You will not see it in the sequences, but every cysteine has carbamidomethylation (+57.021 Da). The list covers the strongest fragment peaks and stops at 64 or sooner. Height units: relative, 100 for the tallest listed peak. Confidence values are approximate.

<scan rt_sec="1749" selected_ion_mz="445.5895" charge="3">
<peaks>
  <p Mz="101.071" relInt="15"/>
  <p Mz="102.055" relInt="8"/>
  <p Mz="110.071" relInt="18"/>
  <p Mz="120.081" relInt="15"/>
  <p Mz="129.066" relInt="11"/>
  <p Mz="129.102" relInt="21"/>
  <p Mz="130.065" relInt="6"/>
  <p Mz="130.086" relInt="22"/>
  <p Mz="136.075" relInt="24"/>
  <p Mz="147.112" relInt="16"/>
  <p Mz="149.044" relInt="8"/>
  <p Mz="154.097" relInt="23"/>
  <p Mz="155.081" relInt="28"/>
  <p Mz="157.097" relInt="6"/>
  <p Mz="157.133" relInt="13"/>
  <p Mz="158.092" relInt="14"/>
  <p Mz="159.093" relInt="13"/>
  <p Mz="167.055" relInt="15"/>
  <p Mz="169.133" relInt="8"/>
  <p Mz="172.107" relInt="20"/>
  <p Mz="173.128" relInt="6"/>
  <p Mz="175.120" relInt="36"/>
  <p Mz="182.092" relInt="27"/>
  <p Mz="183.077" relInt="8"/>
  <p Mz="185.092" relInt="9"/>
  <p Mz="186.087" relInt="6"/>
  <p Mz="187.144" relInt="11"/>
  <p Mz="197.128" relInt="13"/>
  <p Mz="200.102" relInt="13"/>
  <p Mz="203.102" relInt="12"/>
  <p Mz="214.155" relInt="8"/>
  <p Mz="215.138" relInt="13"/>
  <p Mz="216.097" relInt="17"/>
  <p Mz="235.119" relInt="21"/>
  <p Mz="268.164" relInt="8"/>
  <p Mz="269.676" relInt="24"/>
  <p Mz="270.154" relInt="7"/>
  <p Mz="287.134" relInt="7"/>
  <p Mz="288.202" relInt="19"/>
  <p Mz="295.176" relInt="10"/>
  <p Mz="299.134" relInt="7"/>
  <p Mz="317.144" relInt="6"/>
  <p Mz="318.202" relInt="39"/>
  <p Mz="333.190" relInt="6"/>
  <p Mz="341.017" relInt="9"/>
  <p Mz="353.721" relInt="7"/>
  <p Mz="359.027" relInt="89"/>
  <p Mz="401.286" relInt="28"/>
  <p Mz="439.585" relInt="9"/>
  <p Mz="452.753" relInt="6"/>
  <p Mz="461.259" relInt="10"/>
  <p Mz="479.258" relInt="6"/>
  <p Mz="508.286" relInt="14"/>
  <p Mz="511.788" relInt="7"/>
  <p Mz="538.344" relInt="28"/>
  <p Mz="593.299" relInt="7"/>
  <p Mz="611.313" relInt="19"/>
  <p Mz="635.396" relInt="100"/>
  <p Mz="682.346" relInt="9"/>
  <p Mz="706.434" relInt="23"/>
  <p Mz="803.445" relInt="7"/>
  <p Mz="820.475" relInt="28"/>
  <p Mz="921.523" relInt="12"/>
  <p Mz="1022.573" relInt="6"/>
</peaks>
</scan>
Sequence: QAITTNAPHLLR, 0.99
Mods: none
Chemical formula: C58H99N19O17
Calculated monoisotopic mass: 1333.7466 Da
Mass error: +0.0 ppm
Explained intensity: 61%
Taxon: Phaeodactylum tricornutum
Measured neutral mass: 1333.747 Da
Order taken from the database: Q1-A2
Marked peaks: 175.120 -> y1, 288.202 -> y2, 401.286 -> y3, 538.344 -> y4, 269.676 -> y4++, 635.396 -> y5, 318.202 -> y5++, 706.434 -> y6, 353.721 -> y6++, 820.475 -> y7, 921.523 -> y8, 1022.573 -> y9, 511.788 -> y9++, 200.102 -> b2, 158.092 -> y1-NH3, 803.445 -> y7-NH3, 452.753 -> y8-NH3++, 182.092 -> b2-H2O, 183.077 -> b2-NH3, 295.176 -> b3-H2O, 611.313 -> b6-H2O, 682.346 -> b7-H2O, 101.071 -> a1, 172.107 -> a2, 439.585 -> parent-H2O+++, 185.092 -> internal TT-H2O, 186.087 -> internal NA, 187.144 -> internal IT-CO, 197.128 -> internal IT-H2O, 203.102 -> internal TT, 215.138 -> internal IT, 216.097 -> internal TN, 235.119 -> internal PH, 287.134 -> internal TNA, 299.134 -> internal TTN-H2O, 317.144 -> internal TTN, 110.071 -> imm H

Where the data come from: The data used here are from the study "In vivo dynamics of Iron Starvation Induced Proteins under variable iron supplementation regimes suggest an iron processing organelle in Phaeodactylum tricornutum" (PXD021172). This one is from Phaeodactylum tricornutum. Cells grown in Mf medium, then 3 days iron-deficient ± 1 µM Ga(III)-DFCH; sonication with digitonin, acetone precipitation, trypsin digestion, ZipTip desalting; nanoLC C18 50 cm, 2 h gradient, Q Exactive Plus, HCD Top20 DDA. Recorded for this sample: material: cells. Protease for the digest: trypsin. Data were collected on Q Exactive Plus.